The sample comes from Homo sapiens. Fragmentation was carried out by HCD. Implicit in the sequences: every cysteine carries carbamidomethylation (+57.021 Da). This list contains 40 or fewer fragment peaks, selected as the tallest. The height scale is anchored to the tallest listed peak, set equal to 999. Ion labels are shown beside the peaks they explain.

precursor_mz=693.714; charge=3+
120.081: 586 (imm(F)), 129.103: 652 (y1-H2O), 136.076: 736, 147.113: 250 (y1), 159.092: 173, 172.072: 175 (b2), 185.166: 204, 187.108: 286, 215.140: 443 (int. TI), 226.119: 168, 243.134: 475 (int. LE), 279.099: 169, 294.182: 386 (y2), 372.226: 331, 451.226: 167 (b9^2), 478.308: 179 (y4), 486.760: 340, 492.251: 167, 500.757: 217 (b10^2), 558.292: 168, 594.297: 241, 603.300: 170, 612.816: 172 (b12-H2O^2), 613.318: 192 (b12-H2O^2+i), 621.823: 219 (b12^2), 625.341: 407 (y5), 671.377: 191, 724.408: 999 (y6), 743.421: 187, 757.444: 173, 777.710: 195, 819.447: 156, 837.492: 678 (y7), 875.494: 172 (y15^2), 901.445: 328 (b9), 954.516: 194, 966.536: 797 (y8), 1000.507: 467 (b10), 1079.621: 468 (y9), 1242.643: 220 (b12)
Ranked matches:
1) GNGTISKNEVLEIVM(ox)AIFK 99%
Mods: oxidation on M15
Share of listed intensity explained: 67%
Taxon: Homo sapiens
Observed mass: 2078.120 Da
Residues the ladder does not order: G1-N2, G3-T4, I5-E9, A16-I17